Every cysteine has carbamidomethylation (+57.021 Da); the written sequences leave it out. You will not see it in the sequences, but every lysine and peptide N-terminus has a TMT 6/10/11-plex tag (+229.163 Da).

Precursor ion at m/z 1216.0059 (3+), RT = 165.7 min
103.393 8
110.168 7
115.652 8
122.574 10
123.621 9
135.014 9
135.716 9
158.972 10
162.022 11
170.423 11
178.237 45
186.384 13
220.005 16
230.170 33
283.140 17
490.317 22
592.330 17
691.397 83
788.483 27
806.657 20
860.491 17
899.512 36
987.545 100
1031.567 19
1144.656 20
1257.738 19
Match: FQSVPAQPGQTSPLLQYFGILLDQGQLNK (good)
Modifications: only the fixed ones
Formula: C162[13C]8H267N39[15N]2O47
Monoisotopic mass: 3644.9972 Da
Fragment annotation: y2 at 490.317; y5 at 788.483; y7 at 1031.567; y8 at 1144.656; y9 at 1257.738; b3 at 592.330; b4 at 691.397; b7 at 987.545; y6-NH3 at 899.512; y13-H2O²⁺ at 860.491; internal QPG at 283.140; whole tag at 230.170

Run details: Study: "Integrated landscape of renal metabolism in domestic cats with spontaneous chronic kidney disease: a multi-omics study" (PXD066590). In terms of species, the sample is from Felis catus. Recorded for this sample: material: kidney medulla. Digestion: trypsin. Instrument for these spectra: Orbitrap Fusion Lumos.